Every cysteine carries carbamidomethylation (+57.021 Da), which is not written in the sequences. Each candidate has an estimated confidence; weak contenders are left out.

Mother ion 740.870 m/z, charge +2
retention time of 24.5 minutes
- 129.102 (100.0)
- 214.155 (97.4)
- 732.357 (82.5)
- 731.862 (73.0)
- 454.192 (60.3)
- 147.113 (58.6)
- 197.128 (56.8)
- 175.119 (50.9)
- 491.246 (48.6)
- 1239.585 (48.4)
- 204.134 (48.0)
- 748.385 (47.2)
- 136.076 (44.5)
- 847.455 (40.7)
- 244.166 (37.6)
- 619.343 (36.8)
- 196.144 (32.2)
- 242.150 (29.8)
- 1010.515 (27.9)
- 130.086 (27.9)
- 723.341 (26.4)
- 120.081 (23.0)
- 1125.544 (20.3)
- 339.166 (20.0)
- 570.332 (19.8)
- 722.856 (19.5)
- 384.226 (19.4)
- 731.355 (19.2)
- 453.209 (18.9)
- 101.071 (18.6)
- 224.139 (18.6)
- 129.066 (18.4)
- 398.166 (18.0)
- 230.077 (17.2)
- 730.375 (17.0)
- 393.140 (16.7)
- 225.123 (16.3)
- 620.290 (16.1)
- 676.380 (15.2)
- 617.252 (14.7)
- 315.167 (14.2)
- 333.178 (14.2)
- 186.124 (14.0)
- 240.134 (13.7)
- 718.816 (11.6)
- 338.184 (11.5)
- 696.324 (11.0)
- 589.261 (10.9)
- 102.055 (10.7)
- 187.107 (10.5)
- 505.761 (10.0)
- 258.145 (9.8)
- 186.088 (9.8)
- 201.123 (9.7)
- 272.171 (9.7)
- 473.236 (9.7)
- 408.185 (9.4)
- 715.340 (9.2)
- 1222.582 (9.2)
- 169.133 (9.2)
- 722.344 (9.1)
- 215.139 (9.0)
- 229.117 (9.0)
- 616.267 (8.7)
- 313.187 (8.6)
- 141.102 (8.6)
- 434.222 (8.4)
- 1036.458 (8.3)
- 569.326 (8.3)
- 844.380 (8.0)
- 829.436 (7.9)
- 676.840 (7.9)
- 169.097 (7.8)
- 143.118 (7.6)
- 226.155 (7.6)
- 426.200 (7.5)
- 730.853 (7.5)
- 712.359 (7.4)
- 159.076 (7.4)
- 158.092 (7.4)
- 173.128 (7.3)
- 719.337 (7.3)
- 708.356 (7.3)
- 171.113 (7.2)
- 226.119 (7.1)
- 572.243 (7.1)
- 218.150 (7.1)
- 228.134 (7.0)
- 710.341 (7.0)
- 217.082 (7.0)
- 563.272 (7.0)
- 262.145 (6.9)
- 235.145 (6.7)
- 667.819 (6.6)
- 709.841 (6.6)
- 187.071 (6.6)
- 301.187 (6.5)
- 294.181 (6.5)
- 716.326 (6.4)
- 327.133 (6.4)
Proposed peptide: QINDYVEKGTQ(+0.98)GK
Confidence: 99%
Close rivals: none in contention
Theoretical neutral mass: 1479.7205 Da; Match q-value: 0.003; Protein's organism: Homo sapiens; Observed mass: 1479.725 Da; Order not fixed by the main ion series: none
Peak labels:
m/z 147.11: y1
m/z 204.13: y2
m/z 333.18: y3
m/z 434.22: y4
m/z 491.25: y5
m/z 619.34: y6
m/z 748.39: y7
m/z 847.46: y8
m/z 1010.52: y9
m/z 505.76: y9^2
m/z 1125.54: y10
m/z 563.27: y10^2
m/z 1239.59: y11
m/z 620.29: y11^2
m/z 676.84: y12^2
m/z 242.15: b2
m/z 667.82: b12^2
m/z 129.10: y1-H2O
m/z 130.09: y1-NH3
m/z 186.12: y2-H2O
m/z 187.11: y2-NH3
m/z 315.17: y3-H2O
m/z 473.24: y5-H2O
m/z 730.38: y7-H2O
m/z 731.36: y7-NH3
m/z 829.44: y8-H2O
m/z 224.14: b2-H2O
m/z 225.12: b2-NH3
m/z 338.18: b3-H2O
m/z 339.17: b3-NH3
m/z 453.21: b4-H2O
m/z 454.19: b4-NH3
m/z 616.27: b5-H2O
m/z 617.25: b5-NH3
m/z 715.34: b6-H2O
m/z 716.33: b6-NH3
m/z 844.38: b7-H2O
m/z 101.07: a1
m/z 214.16: a2
m/z 731.86: precursor-H2O^2
m/z 732.36: precursor-NH3^2
m/z 159.08: GT internal
m/z 187.07: Q(+0.98)G internal
m/z 201.12: VE-CO internal
m/z 228.13: IN internal
m/z 229.12: VE internal
m/z 230.08: ND internal
m/z 240.13: EK-H2O internal
m/z 258.15: EK internal
m/z 393.14: NDY internal
m/z 102.06: immonium E
m/z 136.08: immonium Y

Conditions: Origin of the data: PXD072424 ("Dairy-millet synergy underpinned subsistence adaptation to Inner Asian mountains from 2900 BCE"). Organism(s): Homo sapiens. Experimental condition: material: dental calculus; extract: EDTA demineralization, FASP tryptic digest. Proteins were proteolysed with trypsin. Spectra were acquired on Q Exactive HF.